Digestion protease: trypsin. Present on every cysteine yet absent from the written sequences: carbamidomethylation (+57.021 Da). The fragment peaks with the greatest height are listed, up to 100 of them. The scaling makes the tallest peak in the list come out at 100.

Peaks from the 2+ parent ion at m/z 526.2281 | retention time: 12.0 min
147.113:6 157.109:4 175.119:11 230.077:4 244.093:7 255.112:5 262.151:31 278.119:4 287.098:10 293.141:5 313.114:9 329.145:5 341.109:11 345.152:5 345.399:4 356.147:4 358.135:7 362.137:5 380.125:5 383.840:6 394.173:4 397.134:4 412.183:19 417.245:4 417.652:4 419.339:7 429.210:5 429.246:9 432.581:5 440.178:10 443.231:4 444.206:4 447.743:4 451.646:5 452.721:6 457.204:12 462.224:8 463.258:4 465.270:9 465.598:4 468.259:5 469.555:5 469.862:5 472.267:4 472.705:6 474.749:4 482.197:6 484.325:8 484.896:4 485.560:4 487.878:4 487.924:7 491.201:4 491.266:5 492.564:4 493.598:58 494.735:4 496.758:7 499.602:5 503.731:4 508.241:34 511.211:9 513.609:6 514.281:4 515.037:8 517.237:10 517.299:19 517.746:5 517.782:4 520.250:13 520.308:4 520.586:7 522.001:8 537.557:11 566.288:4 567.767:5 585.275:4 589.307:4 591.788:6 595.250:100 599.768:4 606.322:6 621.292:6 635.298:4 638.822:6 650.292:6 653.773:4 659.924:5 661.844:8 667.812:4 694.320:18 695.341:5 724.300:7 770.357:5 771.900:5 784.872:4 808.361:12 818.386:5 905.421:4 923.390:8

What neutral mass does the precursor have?
1050.442 Da, from (m/z − 1.00728) × 2.

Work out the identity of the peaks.
ion	m/z
y1 +R	175.119
y2 +S	262.151
y5 +SMD	595.250
y6 +V	694.320
y7 +N	808.361
y8 +D	923.390
b3 +AGD	244.093
b4 +N	358.135
b5 +V	457.204
y1-18	157.109
y9-17^2+	482.197
b4-17	341.109
b5-17	440.178
a5	429.210
internal GDN	287.098
internal DNV	329.145

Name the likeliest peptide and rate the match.
* AGDNVSMDSR	0.99

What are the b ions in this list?
b3, b4 and b5.